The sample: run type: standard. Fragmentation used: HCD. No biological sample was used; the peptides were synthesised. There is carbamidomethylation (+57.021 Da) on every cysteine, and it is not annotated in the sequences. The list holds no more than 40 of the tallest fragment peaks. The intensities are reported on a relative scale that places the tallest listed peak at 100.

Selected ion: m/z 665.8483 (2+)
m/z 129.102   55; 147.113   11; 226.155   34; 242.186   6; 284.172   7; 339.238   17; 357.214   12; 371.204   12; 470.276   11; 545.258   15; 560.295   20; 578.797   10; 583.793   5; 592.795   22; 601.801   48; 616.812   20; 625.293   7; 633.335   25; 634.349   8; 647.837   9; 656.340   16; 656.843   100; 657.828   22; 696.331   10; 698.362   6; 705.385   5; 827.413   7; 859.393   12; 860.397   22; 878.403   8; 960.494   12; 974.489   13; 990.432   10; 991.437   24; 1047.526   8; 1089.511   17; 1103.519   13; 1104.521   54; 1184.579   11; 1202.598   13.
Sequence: KLDFGHYVSHK (0.99)
Modified residues: none
Theoretical neutral mass: 1329.6830 Da
Precursor mass error: -0.7 ppm
Share of listed intensity explained: 56%
Bonds covered: 9 of 10
Measured neutral mass: 1329.682 Da
Fragment annotation:
ion	m/z
y1-H2O+	129.102
y1+	147.113
b2+	242.186
y2+	284.172
b3+	357.214
y3+	371.204
y4+	470.276
y9++	545.258
b10-H2O++	583.793
b10++	592.795
y10++	601.801
y5+	633.335
precursor-H2O++	656.843
b6+	698.362
y7+	827.413
b8+	960.494
y8+	974.489
b9+	1047.526
y9+	1089.511
b10+	1184.579
y10+	1202.598